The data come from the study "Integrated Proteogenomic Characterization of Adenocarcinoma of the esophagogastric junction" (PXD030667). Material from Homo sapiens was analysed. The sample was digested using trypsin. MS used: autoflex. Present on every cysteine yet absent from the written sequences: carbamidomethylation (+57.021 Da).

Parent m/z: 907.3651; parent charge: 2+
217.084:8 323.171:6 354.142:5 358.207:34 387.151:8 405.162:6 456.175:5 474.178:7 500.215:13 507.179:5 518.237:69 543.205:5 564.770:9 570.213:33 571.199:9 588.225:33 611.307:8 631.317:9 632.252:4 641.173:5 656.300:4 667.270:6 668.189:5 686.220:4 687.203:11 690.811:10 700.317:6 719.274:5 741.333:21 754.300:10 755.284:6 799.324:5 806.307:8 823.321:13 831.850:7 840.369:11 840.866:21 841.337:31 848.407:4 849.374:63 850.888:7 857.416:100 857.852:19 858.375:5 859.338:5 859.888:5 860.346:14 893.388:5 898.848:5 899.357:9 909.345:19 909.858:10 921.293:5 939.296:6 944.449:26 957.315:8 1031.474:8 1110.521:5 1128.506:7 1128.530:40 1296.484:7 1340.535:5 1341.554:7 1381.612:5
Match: SETSS(ph)NPSSPEICPNK
P(correct): 0.80
Other candidates: SETS(ph)SNPSSPEICPNK, 0.10
The doubt is over which residue is modified.
From protein: Rap1 GTPase-activating protein 2 (RAP1GAP2, Q684P5)
Fragment matches for the leading candidate: 358.207: y3; 518.237: y4; 631.317: y5; 857.416: y7; 944.449: y8; 1031.474: y9; 1128.530: y10; 564.770: y10(2+); 799.324: y14(2+); 217.084: b2; 405.162: b4; 957.315: b9; 1296.484: b12; 1110.521: y10-H2O; 656.300: y12-H3PO4(2+); 387.151: b4-H2O; 474.178: b5-H3PO4; 588.225: b6-H3PO4; 668.189: b6-H2O; 859.338: b9-H3PO4; 939.296: b9-H2O; 858.375: prec-H3PO4(2+); 898.848: prec-NH3(2+); 500.215: int(PEIC); 899.357: prec-NH3(2+) isotope